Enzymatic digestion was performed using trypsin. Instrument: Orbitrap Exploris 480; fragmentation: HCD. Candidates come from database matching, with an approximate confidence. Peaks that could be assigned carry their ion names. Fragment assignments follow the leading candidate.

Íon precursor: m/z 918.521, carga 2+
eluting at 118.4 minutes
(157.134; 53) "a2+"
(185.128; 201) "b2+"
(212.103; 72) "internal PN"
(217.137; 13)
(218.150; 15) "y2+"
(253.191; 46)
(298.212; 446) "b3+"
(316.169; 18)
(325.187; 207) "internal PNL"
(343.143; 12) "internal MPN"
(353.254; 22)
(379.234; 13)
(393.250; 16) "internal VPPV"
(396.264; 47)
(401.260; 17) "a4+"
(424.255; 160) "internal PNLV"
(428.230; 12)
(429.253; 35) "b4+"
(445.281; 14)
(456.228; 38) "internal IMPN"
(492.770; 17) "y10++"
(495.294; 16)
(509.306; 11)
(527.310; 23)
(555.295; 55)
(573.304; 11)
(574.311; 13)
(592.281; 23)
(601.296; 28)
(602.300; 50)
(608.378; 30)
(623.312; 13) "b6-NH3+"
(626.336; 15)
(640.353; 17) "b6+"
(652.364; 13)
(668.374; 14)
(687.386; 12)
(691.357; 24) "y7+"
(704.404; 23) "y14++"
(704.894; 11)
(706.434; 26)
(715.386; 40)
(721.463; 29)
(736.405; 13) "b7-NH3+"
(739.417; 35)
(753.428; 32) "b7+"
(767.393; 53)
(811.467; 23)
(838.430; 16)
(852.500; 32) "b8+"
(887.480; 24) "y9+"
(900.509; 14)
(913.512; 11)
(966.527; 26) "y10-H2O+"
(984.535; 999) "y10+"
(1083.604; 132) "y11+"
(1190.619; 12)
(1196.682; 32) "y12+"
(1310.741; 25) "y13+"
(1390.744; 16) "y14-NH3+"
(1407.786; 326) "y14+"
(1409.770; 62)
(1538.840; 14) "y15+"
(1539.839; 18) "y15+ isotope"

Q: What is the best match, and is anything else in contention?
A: AIIMPNLVPPVVTSADAK - 0.99

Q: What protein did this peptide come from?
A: Dihydroorotase (pyrC, Q1MM16, Rhizobium johnstonii), residues 36 to 53 (other genes whose proteins hold it: 1).

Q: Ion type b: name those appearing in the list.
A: b2, b3, b4, b6, b7 and b8.